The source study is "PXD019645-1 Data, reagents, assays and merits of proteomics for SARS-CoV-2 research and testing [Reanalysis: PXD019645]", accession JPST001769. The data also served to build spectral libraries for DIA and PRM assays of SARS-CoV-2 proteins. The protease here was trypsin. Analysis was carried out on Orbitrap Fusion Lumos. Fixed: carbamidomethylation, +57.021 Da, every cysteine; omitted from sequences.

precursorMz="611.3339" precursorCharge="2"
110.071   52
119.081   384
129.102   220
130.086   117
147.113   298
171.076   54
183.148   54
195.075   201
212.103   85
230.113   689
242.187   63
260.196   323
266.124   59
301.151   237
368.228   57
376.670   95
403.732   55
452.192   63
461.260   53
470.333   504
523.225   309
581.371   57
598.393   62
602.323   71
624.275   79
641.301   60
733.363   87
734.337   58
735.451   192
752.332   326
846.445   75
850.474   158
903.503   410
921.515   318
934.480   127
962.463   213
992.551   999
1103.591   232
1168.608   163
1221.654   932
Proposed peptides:
#1 TQAADHQPILK: confident, 99%
Elemental formula: C53H88N16O17
Precursor error: +1.6 ppm
Share of listed intensity explained: 80%
Fragment ions:
110.071   52 H immonium
119.081   384 unassigned
129.102   220 y(1)-H2O
130.086   117 y(1)-NH3
147.113   298 y(1)
171.076   54 unassigned
183.148   54 unassigned
195.075   201 unassigned
212.103   85 b(2)-H2O
230.113   689 b(2)
242.187   63 y(2)-H2O
260.196   323 y(2)
266.124   59 int(HQ)
301.151   237 b(3)
368.228   57 y(6)++
376.670   95 b(7)++
403.732   55 unassigned
452.192   63 int(ADHQ)
461.260   53 y(8)++
470.333   504 y(4)
523.225   309 unassigned
581.371   57 unassigned
598.393   62 y(5)
602.323   71 prec-H2O++
624.275   79 b(6)
641.301   60 unassigned
733.363   87 unassigned
734.337   58 unassigned
735.451   192 y(6)
752.332   326 b(7)
846.445   75 unassigned
850.474   158 y(7)
903.503   410 y(8)-H2O
921.515   318 y(8)
934.480   127 unassigned
962.463   213 b(9)
992.551   999 y(9)
1103.591   232 y(10)-NH3
1168.608   163 unassigned
1221.654   932 prec